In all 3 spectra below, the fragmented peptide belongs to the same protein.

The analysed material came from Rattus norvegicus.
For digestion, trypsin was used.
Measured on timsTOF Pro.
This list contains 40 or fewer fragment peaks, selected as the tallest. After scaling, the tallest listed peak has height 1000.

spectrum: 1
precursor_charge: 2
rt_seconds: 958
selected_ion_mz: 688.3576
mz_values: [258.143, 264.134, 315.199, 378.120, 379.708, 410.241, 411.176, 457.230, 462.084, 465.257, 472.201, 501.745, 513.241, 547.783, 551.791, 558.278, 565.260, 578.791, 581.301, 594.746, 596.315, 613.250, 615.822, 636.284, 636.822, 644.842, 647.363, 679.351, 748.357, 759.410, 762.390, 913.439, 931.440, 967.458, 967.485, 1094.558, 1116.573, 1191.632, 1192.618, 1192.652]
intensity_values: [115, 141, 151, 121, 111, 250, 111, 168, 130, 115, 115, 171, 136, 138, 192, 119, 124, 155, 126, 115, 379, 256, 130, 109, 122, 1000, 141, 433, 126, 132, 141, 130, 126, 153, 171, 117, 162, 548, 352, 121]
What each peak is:
ion	m/z
y6	647.363
y7 +D	762.390
y10 +KGF	1094.558
y10(2+)	547.783
y11 +P	1191.632
y11(2+)	596.315
y12(2+) +P	644.842
b4	410.241
b9	931.440
b10(2+) +A	501.745
b11(2+) +I	558.278
b3-H2O	264.134
b9-H2O	913.439
precursor-H2O(2+)	679.351
Proposed sequence: SPPKGFDTTAINK
Match probability: 0.99

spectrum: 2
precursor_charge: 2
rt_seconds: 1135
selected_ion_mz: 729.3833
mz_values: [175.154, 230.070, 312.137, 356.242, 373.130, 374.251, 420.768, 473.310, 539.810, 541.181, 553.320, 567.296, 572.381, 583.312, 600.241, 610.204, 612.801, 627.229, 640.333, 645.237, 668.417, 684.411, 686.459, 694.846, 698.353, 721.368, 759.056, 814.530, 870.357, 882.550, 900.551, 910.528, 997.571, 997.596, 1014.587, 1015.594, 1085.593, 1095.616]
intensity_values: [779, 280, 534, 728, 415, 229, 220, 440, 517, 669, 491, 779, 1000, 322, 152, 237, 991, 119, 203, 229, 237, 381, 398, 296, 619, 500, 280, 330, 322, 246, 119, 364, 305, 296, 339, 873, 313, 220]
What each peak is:
ion	m/z
y3 +RAK	374.251
y4 +V	473.310
y5 +V	572.381
y8 +SQL	900.551
y9 +N	1014.587
b3 +(ac)-TDN	373.130
b6 +ANS	645.237
y8-H2O	882.550
y9-NH3	997.571
b5-NH3	541.181
b6-H2O	627.229
Proposed sequence: (ac)-TDNANSQLVVRAK
Match probability: 0.99

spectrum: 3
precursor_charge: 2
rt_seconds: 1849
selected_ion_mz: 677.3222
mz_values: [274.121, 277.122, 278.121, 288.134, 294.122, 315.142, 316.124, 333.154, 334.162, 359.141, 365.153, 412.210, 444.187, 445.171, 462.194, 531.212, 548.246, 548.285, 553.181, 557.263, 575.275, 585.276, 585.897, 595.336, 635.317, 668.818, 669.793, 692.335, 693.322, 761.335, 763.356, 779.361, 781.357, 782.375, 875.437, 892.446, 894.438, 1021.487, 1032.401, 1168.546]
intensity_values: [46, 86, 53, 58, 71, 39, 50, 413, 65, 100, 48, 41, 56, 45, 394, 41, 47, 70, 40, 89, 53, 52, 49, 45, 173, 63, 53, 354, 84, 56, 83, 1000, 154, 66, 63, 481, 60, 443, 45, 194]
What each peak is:
ion	m/z
y4	548.285
y5 +S	635.317
y6 +G	692.335
y7 +S	779.361
y8 +I	892.446
y9 +E	1021.487
y10 +F	1168.546
b3 +NAF	333.154
b4 +E	462.194
b5 +I	575.275
y8-NH3	875.437
b3-H2O	315.142
b3-NH3	316.124
b4-H2O	444.187
b4-NH3	445.171
b5-H2O	557.263
precursor-NH3(2+)	668.818
Proposed sequence: NAFEISGSMIER
Match probability: 0.99

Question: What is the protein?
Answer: Rho guanine nucleotide exchange factor 7 (Arhgef7, O55043).

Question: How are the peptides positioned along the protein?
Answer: TDNANSQLVVRAK (2-14), SPPKGFDTTAINK (79-91), NAFEISGSMIER (366-377).

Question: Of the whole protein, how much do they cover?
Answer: The peptides include 38 of the 646 residues of the protein (6%).